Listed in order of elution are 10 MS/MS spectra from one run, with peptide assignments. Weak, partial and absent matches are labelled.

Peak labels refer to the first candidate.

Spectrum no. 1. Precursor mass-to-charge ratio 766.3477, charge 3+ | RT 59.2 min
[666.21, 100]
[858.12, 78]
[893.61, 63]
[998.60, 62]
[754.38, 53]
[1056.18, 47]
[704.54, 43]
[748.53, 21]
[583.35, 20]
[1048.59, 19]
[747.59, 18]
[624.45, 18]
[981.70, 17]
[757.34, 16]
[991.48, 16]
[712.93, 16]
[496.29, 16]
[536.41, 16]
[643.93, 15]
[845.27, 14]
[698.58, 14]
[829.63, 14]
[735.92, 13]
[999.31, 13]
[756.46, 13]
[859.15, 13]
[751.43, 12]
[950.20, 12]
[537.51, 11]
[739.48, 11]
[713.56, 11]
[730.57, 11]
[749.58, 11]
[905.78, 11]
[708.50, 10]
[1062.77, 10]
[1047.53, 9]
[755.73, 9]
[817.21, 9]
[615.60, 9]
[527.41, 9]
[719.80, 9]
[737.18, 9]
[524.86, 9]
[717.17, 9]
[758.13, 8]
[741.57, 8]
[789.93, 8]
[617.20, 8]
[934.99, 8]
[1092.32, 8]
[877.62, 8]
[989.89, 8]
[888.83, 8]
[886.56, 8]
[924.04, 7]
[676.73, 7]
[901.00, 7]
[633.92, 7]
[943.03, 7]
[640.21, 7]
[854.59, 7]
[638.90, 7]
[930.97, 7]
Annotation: 757.34 is y6 | 1048.59 is y8 +C[+57.0215]M | 638.90 is y10^2+ +EV | 747.59 is b7 | 854.59 is b15^2+ | 739.48 is y6-H2O
Suggested sequence: AC[+57.0215]DVSTLC[+57.0215]LEVC[+57.0215]MAPEERR isolated at M+1 35%; else AQRSSASESETDDSDDDKKPK isolated at M+1 5%; else another sequence or form 60%
More than one peptide fits the precursor and some of the fragments.

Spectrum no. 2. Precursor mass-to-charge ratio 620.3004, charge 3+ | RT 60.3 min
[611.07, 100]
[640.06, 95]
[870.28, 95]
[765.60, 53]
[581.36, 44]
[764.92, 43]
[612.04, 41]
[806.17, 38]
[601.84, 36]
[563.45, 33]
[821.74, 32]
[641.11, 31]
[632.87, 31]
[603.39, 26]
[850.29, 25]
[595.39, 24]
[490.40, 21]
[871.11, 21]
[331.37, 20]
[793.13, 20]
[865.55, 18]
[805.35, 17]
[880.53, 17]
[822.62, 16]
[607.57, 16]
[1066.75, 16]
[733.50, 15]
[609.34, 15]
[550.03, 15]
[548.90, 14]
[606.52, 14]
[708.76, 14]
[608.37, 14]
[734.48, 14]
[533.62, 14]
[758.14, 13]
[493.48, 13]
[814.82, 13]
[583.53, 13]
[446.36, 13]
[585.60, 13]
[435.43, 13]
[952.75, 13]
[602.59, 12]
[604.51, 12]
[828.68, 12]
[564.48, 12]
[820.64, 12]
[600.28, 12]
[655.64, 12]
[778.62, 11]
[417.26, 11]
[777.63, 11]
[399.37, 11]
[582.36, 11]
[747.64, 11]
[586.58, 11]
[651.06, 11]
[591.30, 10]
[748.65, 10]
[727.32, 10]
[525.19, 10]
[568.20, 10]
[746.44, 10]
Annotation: no ion series assigned
Suggested sequence: unidentified

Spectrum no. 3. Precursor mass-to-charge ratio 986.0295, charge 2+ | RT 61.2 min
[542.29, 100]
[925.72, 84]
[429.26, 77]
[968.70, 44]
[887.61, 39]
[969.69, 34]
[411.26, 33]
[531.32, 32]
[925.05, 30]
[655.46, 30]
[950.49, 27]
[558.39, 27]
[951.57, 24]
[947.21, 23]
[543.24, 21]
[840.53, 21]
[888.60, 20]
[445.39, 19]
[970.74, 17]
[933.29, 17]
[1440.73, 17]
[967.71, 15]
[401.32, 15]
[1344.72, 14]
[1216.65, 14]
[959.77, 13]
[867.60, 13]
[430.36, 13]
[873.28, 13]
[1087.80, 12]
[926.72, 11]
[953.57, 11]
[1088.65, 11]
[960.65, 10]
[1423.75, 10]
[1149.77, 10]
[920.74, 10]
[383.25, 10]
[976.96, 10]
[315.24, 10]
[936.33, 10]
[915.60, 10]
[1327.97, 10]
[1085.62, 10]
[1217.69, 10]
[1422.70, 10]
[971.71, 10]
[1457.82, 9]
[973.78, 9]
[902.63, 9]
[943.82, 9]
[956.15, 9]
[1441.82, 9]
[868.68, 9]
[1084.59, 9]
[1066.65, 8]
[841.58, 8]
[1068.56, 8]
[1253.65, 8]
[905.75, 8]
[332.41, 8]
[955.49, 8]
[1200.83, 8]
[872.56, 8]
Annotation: 531.32 is y5 | 887.61 is y9 | 1216.65 is y12 +ESI | 1344.72 is y13 +Q | 1457.82 is y14 +I | 872.56 is y17^2+ +TGQ | 1084.59 is b10 | 1440.73 is b14 | 953.57 is b9-H2O | 1066.65 is b10-H2O | 1253.65 is b12-NH3 | 1422.70 is b14-H2O | 1423.75 is b14-NH3 | 976.96 is p-H2O^2+ | 888.60 is y9 M+1 | 1217.69 is y12 M+1 | 1441.82 is b14 M+1
Suggested sequence: LNTGQIQESIGEAVN[+0.9840]GIVK 85%; else another sequence or form 15%
Modified residues: deamidation on N15 | Chemical formula: C84H143N23O31 | Mass error: +6.3 ppm | Share of listed intensity explained: 20%

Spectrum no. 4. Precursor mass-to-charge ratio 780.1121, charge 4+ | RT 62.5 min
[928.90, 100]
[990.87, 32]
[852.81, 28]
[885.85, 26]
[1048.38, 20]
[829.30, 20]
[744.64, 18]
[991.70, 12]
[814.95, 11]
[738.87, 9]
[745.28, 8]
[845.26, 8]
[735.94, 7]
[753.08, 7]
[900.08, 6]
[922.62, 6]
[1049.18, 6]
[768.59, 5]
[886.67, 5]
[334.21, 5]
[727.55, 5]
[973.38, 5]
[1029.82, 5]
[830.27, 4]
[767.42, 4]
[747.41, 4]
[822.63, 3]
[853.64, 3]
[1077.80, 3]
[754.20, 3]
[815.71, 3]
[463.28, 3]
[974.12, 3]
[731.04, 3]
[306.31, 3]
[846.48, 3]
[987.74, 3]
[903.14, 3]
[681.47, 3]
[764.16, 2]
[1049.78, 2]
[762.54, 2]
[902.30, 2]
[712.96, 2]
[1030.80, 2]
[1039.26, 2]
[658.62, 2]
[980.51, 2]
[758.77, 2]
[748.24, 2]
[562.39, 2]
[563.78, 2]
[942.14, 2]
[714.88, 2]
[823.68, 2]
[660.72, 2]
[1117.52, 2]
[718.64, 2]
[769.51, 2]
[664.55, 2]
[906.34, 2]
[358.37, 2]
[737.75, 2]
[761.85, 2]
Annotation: 987.74 is y18^2+ | 814.95 is y22^3+ | 852.81 is y23^3+ +I | 885.85 is y24^3+ +V | 928.90 is y25^3+ +E | 990.87 is y26^3+ +W | 334.21 is b2 +FW | 463.28 is b3 +E | 762.54 is b6 +VIS
Suggested sequence: FWEVISDEHGIDPTGTYHGDSDLQLER isolated at M+1 90%
Modified residues: none | Chemical formula: C137H198N36O48 | Share of listed intensity explained: 46%

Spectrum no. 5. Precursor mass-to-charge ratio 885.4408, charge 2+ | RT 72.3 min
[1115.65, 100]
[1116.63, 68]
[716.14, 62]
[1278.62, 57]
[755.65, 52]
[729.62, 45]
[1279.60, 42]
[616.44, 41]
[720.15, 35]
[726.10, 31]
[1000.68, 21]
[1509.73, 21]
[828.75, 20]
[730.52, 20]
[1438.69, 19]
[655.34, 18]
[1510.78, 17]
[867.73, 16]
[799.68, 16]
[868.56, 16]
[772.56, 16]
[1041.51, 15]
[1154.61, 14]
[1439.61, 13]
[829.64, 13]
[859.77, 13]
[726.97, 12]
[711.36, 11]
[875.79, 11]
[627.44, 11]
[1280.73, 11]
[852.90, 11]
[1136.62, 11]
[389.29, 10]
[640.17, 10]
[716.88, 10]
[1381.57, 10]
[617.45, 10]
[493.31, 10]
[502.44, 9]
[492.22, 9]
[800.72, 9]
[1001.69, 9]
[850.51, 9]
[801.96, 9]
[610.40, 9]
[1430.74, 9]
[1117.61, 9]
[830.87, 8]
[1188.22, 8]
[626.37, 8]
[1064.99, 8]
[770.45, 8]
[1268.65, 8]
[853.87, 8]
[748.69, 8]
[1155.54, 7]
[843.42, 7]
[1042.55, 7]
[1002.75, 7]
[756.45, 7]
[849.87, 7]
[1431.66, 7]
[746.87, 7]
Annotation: 389.29 is y3 +LEK | 502.44 is y4 +L | 616.44 is y5 +N | 729.62 is y6 +I | 1000.68 is y9 +DGV | 1115.65 is y10 +N[+0.9840] | 1278.62 is y11 +Y | 640.17 is y11^2+ | 1438.69 is y12 +C[+57.0215] | 720.15 is y12^2+ | 1509.73 is y13 +A | 755.65 is y13^2+ | 492.22 is b4 | 655.34 is b5 +Y | 770.45 is b6 +N[+0.9840] | 1041.51 is b9 +DGV | 1154.61 is b10 +I | 1268.65 is b11 +N | 1381.57 is b12 +L | 1136.62 is b10-H2O | 627.44 is a5 | 617.45 is y5 M+1 | 730.52 is y6 M+1 | 1001.69 is y9 M+1 | 1042.55 is b9 M+1 | 1116.63 is y10 M+1 | 1155.54 is b10 M+1 | 1279.60 is y11 M+1 | 1439.61 is y12 M+1 | 1510.78 is y13 M+1
Suggested sequence: LFAC[+57.0215]YN[+0.9840]DGVINLLEK 95%
Modified residues: carbamidomethylation on C4 and deamidation on N6 | Chemical formula: C80H124N18O25S | Mass error: -2.0 ppm | Share of listed intensity explained: 63%

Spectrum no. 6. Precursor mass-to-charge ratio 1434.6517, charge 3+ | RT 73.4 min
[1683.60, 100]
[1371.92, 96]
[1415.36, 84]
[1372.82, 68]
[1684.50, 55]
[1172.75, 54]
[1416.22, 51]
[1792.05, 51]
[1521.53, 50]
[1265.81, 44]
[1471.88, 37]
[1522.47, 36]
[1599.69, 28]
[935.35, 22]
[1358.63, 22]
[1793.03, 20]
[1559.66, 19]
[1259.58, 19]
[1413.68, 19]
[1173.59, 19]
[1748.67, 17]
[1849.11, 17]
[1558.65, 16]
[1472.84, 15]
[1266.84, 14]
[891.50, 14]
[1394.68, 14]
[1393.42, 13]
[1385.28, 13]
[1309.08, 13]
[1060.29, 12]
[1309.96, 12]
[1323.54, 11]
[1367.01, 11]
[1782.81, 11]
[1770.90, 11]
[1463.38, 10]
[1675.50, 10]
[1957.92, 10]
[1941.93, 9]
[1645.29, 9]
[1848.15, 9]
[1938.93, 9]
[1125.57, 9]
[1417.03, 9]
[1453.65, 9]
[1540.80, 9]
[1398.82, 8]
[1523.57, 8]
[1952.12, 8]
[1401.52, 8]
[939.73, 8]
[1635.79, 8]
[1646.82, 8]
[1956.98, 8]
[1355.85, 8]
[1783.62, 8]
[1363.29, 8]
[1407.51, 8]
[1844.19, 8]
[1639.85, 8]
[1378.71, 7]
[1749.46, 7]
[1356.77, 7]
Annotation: 939.73 is y8 | 1125.57 is y9 +W | 891.50 is y15^2+ | 1172.75 is y20^2+ | 1265.81 is y21^2+ +W | 1323.54 is y22^2+ +D | 1371.92 is y23^2+ +P | 1415.36 is y24^2+ +S | 1521.53 is y26^2+ +VL | 1599.69 is y28^2+ +GV | 1683.60 is y30^2+ +PA | 1748.67 is y31^2+ +E | 1792.05 is y32^2+ +S | 935.35 is b9 | 1259.58 is b13 | 1358.63 is b14 +V | 1558.65 is b16 +LS | 1770.90 is b18 +PD | 1956.98 is b19 +W | 1309.08 is b25^2+ | 1401.52 is b27^2+ +GQ | 1363.29 is y23-H2O^2+ | 1463.38 is y25-H2O^2+ | 1453.65 is b15-H2O | 1540.80 is b16-H2O | 1938.93 is b19-H2O | 1471.88 is b15 or y25^2+ | 1559.66 is b16 M+1 | 1957.92 is b19 M+1
Suggested sequence: AMC[+57.0215]GGELSEPAGVVLSPDWPQ[+0.9840]SYSPGQDC[+57.0215]VWGLHVQEEK isolated at M+1 50%; else AMC[+57.0215]GGELSEPAGVVLSPDWPQSYSPGQ[+0.9840]DC[+57.0215]VWGLHVQEEK isolated at M+1 30%; else AMC[+57.0215]GGELSEPAGVVLSPDWPQSYSPGQDC[+57.0215]VWGLHVQ[+0.9840]EEK isolated at M+1 10%

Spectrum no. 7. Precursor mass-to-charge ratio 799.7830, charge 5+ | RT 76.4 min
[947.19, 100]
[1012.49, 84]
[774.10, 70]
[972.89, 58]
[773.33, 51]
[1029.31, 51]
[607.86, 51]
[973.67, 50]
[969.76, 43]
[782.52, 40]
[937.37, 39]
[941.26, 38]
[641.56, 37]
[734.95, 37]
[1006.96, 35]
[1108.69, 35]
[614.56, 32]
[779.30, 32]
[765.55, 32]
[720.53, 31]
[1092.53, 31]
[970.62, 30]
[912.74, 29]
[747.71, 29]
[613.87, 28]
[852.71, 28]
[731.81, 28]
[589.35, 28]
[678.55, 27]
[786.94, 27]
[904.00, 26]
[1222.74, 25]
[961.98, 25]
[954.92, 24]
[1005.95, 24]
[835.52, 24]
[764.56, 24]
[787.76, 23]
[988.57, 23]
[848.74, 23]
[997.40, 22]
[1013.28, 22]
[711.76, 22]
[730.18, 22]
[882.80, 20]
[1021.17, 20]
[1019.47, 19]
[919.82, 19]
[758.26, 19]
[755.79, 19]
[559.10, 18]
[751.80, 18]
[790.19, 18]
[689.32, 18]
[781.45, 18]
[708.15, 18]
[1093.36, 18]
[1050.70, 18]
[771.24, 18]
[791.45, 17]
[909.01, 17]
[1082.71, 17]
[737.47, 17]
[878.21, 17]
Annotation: 589.35 is y4 | 720.53 is y5 +M | 1029.31 is y17^2+ | 731.81 is b13^2+ | 782.52 is b14^2+ +T | 969.76 is b17^2+ +QM[+15.9949]V | 1092.53 is b29^3+
Suggested sequence: MHC[+57.0215]SGLAWHPDVATQM[+15.9949]VLASEDDRLPVIQMWDLR isolated at M+1 60%; else M[+15.9949]HC[+57.0215]SGLAWHPDVATQMVLASEDDRLPVIQMWDLR isolated at M+1 15%; else MHC[+57.0215]SGLAWHPDVATQM[+15.9949]VLASEDDRLPVIQ[+0.9840]MWDLR 10%; else another sequence or form 15%

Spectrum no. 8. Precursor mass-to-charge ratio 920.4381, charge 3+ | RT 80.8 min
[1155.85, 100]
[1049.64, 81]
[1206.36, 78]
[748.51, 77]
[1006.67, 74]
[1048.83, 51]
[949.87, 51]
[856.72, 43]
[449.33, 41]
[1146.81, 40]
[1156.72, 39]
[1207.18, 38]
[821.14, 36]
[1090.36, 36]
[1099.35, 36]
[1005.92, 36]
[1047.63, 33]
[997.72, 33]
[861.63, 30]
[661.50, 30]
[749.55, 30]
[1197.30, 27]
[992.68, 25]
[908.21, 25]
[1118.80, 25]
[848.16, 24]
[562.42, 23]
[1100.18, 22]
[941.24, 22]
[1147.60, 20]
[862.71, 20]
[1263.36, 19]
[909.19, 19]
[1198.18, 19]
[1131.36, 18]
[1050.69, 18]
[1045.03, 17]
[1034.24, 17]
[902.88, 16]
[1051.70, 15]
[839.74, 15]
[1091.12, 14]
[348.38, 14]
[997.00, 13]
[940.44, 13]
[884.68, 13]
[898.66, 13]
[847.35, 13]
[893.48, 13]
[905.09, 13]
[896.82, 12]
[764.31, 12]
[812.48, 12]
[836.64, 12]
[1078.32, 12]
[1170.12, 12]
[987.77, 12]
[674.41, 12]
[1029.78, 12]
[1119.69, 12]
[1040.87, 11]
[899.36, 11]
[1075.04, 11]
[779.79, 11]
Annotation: 348.38 is y3 +NSK | 449.33 is y4 +T | 562.42 is y5 +L | 661.50 is y6 +V | 748.51 is y7 +S | 861.63 is y8 +I | 1047.63 is y9 +W | 1118.80 is y10 +A | 764.31 is b12^2+ | 821.14 is b13^2+ +I | 856.72 is b14^2+ +A | 949.87 is b15^2+ +W | 1049.64 is b17^2+ +IS | 1099.35 is b18^2+ +V | 1155.85 is b19^2+ +L | 1206.36 is b20^2+ +T | 1263.36 is b21^2+ +N | 1146.81 is b19-H2O^2+ | 1197.30 is b20-H2O^2+ | 997.00 is b16-H2O^2+ or y17-H2O^2+ | 1005.92 is b16^2+ or y17^2+ | 749.55 is y7 M+1 | 862.71 is y8 M+1 | 1119.69 is y10 M+1
Suggested sequence: TYHFQAEDEQDYIAWISVLTNSK isolated at M+1 50%; else TYHFQ[+0.9840]AEDEQDYIAWISVLTNSK 25%; else TYHFQAEDEQ[+0.9840]DYIAWISVLTNSK 5%; else another sequence or form 20%

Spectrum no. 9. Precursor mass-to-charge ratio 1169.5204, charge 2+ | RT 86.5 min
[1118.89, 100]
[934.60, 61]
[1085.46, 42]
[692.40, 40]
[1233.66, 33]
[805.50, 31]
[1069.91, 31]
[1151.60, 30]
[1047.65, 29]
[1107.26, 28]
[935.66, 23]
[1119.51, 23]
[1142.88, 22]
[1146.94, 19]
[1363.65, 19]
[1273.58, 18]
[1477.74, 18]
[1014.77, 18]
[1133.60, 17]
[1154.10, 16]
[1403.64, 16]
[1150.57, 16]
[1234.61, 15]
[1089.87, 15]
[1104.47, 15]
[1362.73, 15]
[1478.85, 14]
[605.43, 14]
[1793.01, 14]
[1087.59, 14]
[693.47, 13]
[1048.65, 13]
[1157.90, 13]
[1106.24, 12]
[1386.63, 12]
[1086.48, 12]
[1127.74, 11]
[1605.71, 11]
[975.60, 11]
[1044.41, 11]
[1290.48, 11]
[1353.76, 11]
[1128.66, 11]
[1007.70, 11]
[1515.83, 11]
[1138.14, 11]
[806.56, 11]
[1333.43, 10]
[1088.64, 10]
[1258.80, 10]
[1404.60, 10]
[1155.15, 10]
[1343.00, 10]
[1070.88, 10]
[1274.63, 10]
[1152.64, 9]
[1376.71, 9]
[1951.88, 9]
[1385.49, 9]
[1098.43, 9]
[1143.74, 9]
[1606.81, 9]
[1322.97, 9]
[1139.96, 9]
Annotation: 605.43 is y5 | 692.40 is y6 +S | 805.50 is y7 +L | 934.60 is y8 +E | 1047.65 is y9 +I | 1233.66 is y10 +W | 1362.73 is y11 +E | 1477.74 is y12 +D | 1605.71 is y13 +Q | 1951.88 is y15 +C[+57.0215]W | 1069.91 is y16^2+ +W | 1104.47 is b8 | 1290.48 is b9 +W | 1403.64 is b10 +I | 1087.59 is b8-NH3 | 1273.58 is b9-NH3 | 1386.63 is b10-NH3 | 693.47 is y6 M+1 | 806.56 is y7 M+1 | 935.66 is y8 M+1 | 1048.65 is y9 M+1 | 1088.64 is b8-NH3 M+1 | 1234.61 is y10 M+1 | 1274.63 is b9-NH3 M+1 | 1404.60 is b10 M+1 | 1478.85 is y12 M+1 | 1606.81 is y13 M+1
Suggested sequence: QAWC[+57.0215]WQDEWIELSMADIR isolated at M+1 85%; else another sequence or form 15%
Modified residues: carbamidomethylation on C4 | Chemical formula: C104H149N27O31S2 | Share of listed intensity explained: 45%

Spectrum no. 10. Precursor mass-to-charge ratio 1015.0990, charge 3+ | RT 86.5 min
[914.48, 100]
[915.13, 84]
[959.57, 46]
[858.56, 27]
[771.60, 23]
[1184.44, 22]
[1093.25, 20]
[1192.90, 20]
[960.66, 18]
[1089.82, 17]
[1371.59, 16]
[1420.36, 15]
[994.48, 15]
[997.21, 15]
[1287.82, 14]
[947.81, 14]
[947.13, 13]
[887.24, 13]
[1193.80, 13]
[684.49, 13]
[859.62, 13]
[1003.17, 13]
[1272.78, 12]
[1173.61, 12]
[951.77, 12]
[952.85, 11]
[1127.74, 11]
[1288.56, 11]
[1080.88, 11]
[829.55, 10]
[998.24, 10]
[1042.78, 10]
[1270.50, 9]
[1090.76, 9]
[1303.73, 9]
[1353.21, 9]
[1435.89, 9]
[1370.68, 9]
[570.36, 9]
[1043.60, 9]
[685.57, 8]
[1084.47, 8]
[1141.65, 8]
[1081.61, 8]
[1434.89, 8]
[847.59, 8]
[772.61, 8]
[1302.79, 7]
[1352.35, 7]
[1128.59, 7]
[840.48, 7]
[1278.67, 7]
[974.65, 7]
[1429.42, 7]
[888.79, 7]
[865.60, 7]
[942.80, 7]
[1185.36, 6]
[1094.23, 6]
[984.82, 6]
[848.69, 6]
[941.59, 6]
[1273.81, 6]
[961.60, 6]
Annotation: no ion series assigned
Suggested sequence: not identified

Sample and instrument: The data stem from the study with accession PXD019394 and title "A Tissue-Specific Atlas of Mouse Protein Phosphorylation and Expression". Species of origin: Mus musculus. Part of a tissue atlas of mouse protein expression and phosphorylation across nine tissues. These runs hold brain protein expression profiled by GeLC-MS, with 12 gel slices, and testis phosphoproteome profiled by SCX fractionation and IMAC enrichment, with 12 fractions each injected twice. Experimental condition: run type: fraction series; material: brain; extract: whole proteome, in-gel tryptic digest; fraction: 4. The proteins were cleaved with trypsin. Spectra from LTQ Orbitrap, fragmentation method CID. Fragment m/z values are accurate only to about 0.5.